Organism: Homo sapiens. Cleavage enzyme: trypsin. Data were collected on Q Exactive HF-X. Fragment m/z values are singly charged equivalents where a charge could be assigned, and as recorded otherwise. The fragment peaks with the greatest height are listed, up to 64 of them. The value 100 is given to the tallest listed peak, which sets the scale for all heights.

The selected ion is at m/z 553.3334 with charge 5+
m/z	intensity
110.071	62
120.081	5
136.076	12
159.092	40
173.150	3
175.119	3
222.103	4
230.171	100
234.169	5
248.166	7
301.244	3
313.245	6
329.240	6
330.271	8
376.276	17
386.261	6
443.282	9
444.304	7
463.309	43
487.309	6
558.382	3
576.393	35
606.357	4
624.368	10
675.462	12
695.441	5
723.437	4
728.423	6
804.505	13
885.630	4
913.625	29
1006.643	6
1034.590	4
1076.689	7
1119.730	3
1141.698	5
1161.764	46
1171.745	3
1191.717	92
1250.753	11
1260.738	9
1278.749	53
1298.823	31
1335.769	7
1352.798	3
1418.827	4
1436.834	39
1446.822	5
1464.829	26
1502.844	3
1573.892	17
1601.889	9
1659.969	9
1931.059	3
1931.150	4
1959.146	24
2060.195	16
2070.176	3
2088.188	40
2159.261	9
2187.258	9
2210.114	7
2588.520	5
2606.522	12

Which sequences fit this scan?
(+229.16)-VNLK(+229.16)YDSWHK(+229.16)EVLSK(+229.16)
Match probability: 0.99

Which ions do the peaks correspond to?
m/z 376.276: y1
m/z 463.309: y2
m/z 576.393: y3
m/z 675.462: y4
m/z 804.505: y5
m/z 1161.764: y6
m/z 1298.823: y7
m/z 329.240: b1
m/z 443.282: b2
m/z 913.625: b4
m/z 1076.689: b5
m/z 1191.717: b6
m/z 1278.749: b7
m/z 1464.829: b8
m/z 1601.889: b9
m/z 1959.146: b10
m/z 2088.188: b11
m/z 2187.258: b12
m/z 558.382: y3-H2O
m/z 1260.738: b7-H2O
m/z 1446.822: b8-H2O
m/z 2070.176: b11-H2O
m/z 301.244: a1
m/z 885.630: a4
m/z 1250.753: a7
m/z 1436.834: a8
m/z 1573.892: a9
m/z 1931.150: a10
m/z 2060.195: a11
m/z 2159.261: a12
m/z 487.309: internal K(+229.16)E
m/z 606.357: internal HK(+229.16)E-H2O
m/z 624.368: internal HK(+229.16)E
m/z 723.437: internal HK(+229.16)EV
m/z 110.071: imm(H)
m/z 136.076: imm(Y)
m/z 159.092: imm(W)
m/z 230.171: tag ion

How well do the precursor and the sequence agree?
The deviation from the calculated m/z of 553.3333 is +0.1 ppm.

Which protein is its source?
Cytoplasmic dynein 1 heavy chain 1 (DYNC1H1, Q14204), residues 1116 to 1130.

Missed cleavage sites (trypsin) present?
Cleavage was missed after K4 and K10, for a total of 2.

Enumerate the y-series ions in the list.
y1, y2, y3, y4, y5, y6 and y7.